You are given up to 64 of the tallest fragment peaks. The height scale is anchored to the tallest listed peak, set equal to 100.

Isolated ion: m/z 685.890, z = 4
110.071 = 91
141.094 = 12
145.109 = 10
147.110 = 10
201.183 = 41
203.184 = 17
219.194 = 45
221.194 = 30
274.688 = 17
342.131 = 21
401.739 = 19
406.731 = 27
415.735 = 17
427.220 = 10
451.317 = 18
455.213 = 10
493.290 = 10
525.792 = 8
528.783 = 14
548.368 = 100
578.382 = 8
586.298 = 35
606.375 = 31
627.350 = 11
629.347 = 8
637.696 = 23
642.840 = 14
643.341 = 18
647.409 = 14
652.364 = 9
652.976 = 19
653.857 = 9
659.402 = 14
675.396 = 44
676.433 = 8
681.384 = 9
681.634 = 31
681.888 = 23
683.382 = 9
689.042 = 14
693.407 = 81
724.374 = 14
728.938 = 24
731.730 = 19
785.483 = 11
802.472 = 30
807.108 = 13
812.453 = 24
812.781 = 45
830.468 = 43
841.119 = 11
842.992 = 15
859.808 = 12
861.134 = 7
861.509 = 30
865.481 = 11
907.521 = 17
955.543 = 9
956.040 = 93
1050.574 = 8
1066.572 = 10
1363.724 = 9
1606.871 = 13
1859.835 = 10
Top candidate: (itraq8)-STLSHPEDIYK(itraq8)GQQPK(itraq8)
Conf.: almost certain, 99%
PTMs: an iTRAQ 8-plex tag on the N-terminus, an iTRAQ 8-plex tag on K11 and an iTRAQ 8-plex tag on K16; Chemical formula: C101[13C]21H198N31[15N]3O36; Calculated mass: 2739.5324 Da; Measured neutral mass: 2739.531 Da; Residues the ladder does not order: S1-T2, G12-Q13
Fragment annotation:
110.071 = 91 [imm(H)]
141.094 = 12 [n/a]
145.109 = 10 [n/a]
147.110 = 10 [n/a]
201.183 = 41 [n/a]
203.184 = 17 [n/a]
219.194 = 45 [n/a]
221.194 = 30 [n/a]
274.688 = 17 [y2²⁺]
342.131 = 21 [int. PED]
401.739 = 19 [n/a]
406.731 = 27 [b5-H2O²⁺]
415.735 = 17 [b5²⁺]
427.220 = 10 [n/a]
451.317 = 18 [y1]
455.213 = 10 [int. PEDI]
493.290 = 10 [b2]
525.792 = 8 [n/a]
528.783 = 14 [b7²⁺]
548.368 = 100 [y2]
578.382 = 8 [a3]
586.298 = 35 [b8²⁺]
606.375 = 31 [b3]
627.350 = 11 [b11³⁺]
629.347 = 8 [n/a]
637.696 = 23 [y11³⁺]
642.840 = 14 [b9²⁺]
643.341 = 18 [b9²⁺+i]
647.409 = 14 [y6²⁺]
652.364 = 9 [n/a]
652.976 = 19 [n/a]
653.857 = 9 [n/a]
659.402 = 14 [y3-NH3]
675.396 = 44 [b4-H2O]
676.433 = 8 [y3]
681.384 = 9 [prec-H2O⁴⁺]
681.634 = 31 [prec-NH3⁴⁺]
681.888 = 23 [prec-NH3⁴⁺+i]
683.382 = 9 [y12³⁺]
689.042 = 14 [b13³⁺]
693.407 = 81 [b4]
724.374 = 14 [b10²⁺]
728.938 = 24 [y7²⁺]
731.730 = 19 [b14³⁺]
785.483 = 11 [y8²⁺]
802.472 = 30 [a5]
807.108 = 13 [n/a]
812.453 = 24 [b5-H2O]
812.781 = 45 [n/a]
830.468 = 43 [b5]
841.119 = 11 [n/a]
842.992 = 15 [y9²⁺]
859.808 = 12 [n/a]
861.134 = 7 [n/a]
861.509 = 30 [y5]
865.481 = 11 [n/a]
907.521 = 17 [y10²⁺]
955.543 = 9 [n/a]
956.040 = 93 [y11²⁺]
1050.574 = 8 [int. PEDIYK(itraq8)]
1066.572 = 10 [n/a]
1363.724 = 9 [n/a]
1606.871 = 13 [n/a]
1859.835 = 10 [n/a]

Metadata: The analysed material came from Phaeodactylum tricornutum. Analysis was carried out on LTQ Orbitrap Velos.